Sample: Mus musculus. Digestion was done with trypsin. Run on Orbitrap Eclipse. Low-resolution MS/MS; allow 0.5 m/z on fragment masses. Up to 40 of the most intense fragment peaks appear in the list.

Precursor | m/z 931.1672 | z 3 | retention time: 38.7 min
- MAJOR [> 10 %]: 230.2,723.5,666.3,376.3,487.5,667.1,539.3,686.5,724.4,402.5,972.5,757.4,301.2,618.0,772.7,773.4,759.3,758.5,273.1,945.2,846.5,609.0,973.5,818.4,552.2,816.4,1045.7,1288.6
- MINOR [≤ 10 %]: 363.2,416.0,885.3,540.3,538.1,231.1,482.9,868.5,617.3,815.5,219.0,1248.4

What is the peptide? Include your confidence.
#1 [TMT6plex]-ATVK[TMT6plex]DENDNVFQSQAFYK[TMT6plex] | 99%

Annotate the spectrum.
723.5: b9^2 | 666.3: b8^2 | 376.3: y1 | 487.5: b5^2 | 539.3: y2 | 686.5: y3 | 972.5: y6 | 757.4: y4 | 301.2: b1 | 772.7: b10^2 | 758.5: y4 isotope | 273.1: a1 | 945.2: b13-H2O^2 | 846.5: b11^2 | 609.0: b7^2 | 540.3: y2 isotope | 868.5: y5-NH3

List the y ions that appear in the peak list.
y1, y2, y3, y4 and y6.